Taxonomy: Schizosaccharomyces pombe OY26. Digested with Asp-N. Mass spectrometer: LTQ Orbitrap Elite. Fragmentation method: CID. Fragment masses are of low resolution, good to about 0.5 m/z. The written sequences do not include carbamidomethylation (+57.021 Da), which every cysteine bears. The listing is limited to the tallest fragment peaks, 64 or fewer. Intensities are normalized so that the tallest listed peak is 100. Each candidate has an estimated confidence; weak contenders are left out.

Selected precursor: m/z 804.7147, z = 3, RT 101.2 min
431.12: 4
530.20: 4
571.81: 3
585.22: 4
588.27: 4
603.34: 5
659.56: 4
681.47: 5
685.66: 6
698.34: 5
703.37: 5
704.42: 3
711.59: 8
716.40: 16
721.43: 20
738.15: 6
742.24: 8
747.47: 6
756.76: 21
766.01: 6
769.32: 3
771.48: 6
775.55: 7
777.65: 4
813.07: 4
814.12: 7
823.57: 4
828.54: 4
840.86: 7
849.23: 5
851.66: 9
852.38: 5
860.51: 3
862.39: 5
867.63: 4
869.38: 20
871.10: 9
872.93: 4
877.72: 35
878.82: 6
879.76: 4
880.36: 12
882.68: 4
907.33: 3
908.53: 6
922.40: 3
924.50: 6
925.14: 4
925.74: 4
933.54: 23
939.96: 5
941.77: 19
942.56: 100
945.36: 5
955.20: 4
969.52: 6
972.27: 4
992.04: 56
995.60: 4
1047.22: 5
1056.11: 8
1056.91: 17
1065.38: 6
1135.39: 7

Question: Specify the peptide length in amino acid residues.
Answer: Number of residues: 21.

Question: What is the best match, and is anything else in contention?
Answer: DGEEVEQNAANLFYESLKERA - 0.99

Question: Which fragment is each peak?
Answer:
877.72 y15 2+
756.76 y13 2+
941.77 y16 2+
1056.11 y18 2+
703.37 y6
431.12 b4
972.27 b9
995.60 y8
530.20 b5

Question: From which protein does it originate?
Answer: FACT complex subunit pob3 (pob3, O94529), residues 184 to 204.

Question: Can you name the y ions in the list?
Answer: y6, y8, y13, y15, y16 and y18.

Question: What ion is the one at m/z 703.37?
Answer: The identity of the m/z 703.37 peak is y6: the last 6 residues (SLKERA), charge 1+.

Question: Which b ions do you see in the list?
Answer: b4, b5 and b9.